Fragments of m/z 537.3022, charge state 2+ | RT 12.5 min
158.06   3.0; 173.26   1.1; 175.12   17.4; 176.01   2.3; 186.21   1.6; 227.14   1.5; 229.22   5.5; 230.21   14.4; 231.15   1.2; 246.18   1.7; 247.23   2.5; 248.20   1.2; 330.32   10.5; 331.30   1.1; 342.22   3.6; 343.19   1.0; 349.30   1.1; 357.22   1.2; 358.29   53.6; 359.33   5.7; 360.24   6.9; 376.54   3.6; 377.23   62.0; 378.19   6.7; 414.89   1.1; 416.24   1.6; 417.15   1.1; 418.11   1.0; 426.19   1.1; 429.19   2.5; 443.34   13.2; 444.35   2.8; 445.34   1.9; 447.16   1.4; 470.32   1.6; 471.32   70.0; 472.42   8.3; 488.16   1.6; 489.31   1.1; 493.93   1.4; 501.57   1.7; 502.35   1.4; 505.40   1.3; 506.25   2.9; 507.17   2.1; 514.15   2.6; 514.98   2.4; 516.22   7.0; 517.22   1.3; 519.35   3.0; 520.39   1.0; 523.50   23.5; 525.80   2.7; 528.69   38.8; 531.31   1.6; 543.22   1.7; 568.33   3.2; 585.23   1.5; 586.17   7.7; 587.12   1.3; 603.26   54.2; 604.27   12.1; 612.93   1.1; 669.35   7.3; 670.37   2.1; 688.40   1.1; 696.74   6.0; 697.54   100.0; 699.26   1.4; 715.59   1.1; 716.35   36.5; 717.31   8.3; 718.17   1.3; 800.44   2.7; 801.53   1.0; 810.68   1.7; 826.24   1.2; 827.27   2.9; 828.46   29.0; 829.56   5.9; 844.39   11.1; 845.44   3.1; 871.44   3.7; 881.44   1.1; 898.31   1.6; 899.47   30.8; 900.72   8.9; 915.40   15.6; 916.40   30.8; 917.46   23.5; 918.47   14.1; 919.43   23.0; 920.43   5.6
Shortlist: {"(tmt)-QIPEMAR": "99%"}
Modifications: a TMT 6/10/11-plex tag on the N-terminus
Chemical formula: C43[13C]4H81N12[15N]O13S
Theoretical neutral mass: 1072.5902 Da
Share of listed intensity explained: 68%
Bonds covered: 6 of 6
Source protein: Neurogenic locus notch homolog protein 2 (NOTCH2, Q04721)
Protein positions: 2341-2347
Species: Homo sapiens
Observed mass: 1072.590 Da
Peptide ends: one end was not made by the enzyme
Order not shown by the fragments: none
What each peak is:
y1-NH3: 158.06
y1: 175.12
y2-NH3: 229.22
a1: 330.32
b1: 358.29
b1 M+1: 359.33
y3-NH3: 360.24
y3: 377.23
y3 M+1: 378.19
a2: 443.34
b2: 471.32
b2 M+1: 472.42
y4: 506.25
prec-H2O^2+: 528.69
b3: 568.33
y5-NH3: 586.17
y5-NH3 M+1: 587.12
y5: 603.26
y5 M+1: 604.27
b4: 697.54
y6: 716.35
y6 M+1: 717.31
a5: 800.44
b5: 828.46
b5 M+1: 829.56
b6: 899.47

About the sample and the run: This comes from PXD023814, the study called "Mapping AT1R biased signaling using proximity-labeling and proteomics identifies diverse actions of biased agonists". The sample was taken from Homo sapiens. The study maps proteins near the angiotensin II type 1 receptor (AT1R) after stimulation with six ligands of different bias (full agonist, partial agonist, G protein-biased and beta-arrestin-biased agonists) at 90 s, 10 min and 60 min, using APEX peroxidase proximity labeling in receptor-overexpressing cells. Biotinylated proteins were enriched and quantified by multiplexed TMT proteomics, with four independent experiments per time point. Conditions of this sample: material: cells (streptavidin-enriched proximity-labeled proteins); genotype: doxycycline-inducible AT1R-APEX overexpression; extract: biotin-streptavidin enrichment; method: TMT multiplexed labeling, Orbitrap. Proteolytic enzyme: trypsin. Fragmentation = CID. Fragment m/z values are accurate only to about 0.5.